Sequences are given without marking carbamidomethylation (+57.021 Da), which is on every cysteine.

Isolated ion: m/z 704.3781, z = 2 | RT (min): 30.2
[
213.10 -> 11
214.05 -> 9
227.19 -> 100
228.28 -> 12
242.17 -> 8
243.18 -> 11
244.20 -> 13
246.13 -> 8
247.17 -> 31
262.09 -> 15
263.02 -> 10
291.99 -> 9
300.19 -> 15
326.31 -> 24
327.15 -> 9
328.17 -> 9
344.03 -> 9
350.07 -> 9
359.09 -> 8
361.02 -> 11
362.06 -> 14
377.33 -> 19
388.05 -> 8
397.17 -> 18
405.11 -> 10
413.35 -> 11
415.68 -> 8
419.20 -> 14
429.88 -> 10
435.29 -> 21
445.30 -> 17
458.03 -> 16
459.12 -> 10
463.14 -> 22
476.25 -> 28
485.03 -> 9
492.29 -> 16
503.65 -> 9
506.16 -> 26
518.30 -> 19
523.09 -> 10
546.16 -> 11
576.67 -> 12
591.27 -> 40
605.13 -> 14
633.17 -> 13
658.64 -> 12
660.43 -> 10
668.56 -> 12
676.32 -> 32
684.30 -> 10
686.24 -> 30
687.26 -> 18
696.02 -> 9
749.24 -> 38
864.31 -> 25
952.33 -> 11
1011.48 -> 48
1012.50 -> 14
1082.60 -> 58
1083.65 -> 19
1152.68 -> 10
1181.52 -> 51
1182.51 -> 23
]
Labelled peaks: {"362.06": "y3+ +SKK", "476.25": "y4+ +N", "605.13": "y5+ +E", "749.24": "y7+ +GS", "864.31": "y8+ +D", "1011.48": "y9+ +F", "1082.60": "y10+ +A", "1181.52": "y11+ +V", "591.27": "y11++", "227.19": "b2+ +II", "326.31": "b3+ +V", "397.17": "b4+ +A", "1012.50": "y9+ iso1", "1083.65": "y10+ iso1", "1182.51": "y11+ iso1"}
Proposed peptide: IIVAFDGSENSKK (near certain, 99%)
Error: +0.8 ppm; Share of listed intensity explained: 44%; Bonds covered: 8 of 12; Source protein: Stress response protein NhaX (nhaX, O07552); Location: 7-19; Order taken from the database: G7-S8, S11-K13

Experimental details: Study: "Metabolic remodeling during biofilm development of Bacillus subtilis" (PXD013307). organism=Bacillus subtilis subsp. subtilis NCIB 3610 = ATCC 6051 = DSM 10. Recorded for this sample: strain: NCIB 3610; material: pellicle biofilm cells; time: 32 h. Cleaved with trypsin. Fragmentation | HCD. The fragment scans are low resolution (about ±0.5 m/z).